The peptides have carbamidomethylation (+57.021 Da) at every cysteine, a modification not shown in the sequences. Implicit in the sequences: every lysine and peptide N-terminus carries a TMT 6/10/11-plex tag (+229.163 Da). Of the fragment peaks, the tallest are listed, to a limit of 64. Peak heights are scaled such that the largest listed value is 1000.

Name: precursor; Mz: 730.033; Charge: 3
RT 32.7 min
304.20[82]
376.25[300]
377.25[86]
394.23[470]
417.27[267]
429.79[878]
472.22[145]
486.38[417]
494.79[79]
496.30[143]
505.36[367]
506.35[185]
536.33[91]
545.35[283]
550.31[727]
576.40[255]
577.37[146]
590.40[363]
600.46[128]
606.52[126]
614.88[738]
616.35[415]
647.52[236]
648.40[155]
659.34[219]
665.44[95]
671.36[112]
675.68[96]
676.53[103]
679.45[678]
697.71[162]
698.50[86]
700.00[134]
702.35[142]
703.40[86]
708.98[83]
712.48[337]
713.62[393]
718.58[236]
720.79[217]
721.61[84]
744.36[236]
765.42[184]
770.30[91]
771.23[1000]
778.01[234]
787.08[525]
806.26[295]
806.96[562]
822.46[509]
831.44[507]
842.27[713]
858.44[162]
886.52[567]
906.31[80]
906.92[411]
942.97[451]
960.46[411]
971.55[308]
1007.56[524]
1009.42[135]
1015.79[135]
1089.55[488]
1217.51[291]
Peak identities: y2 at 304.20, y3 at 417.27, y4 at 545.35, y5 at 616.35, y6 at 744.36, y7 at 831.44, y8 at 960.46, y9 at 1089.55, y10 at 1217.51, y13 2+ at 765.42, b2 at 496.30, b3 at 659.34, b4 2+ at 394.23, b5 at 858.44, b5 2+ at 429.79, b6 at 971.55, b6 2+ at 486.38, b7 2+ at 550.31, b8 2+ at 614.88, b9 2+ at 679.45, b11 2+ at 787.08, b12 2+ at 822.46, b13 2+ at 886.52, b14 2+ at 942.97, b15 2+ at 1007.56, y9-H2O 2+ at 536.33, y10-H2O 2+ at 600.46, y15-H2O 2+ at 906.31, b4-NH3 at 770.30, b11-H2O 2+ at 778.01
Possible identities:
1. EHYQALQEESQAQLER (confidence 99%)
Chemical formula: C90[13C]4H147N26[15N]O33
Precursor neutral mass: 2187.077 Da
Order taken from the database: E1-H2

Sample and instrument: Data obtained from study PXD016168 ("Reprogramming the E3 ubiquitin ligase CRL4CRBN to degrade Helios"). The sample was prepared from Homo sapiens. The sample: run type: fraction series; strain: Jurkat; material: cells; health: T-cell acute lymphoblastic leukemia cell line; time: 4 hours; tmt channels: vehicle (DMSO) x3, ALV1 1 µM, ALV2 1 µM; fraction: 4. Digested with trypsin. MS/MS on Orbitrap Fusion Lumos, fragmentation by CID. Low-resolution MS/MS; allow 0.5 m/z on fragment masses.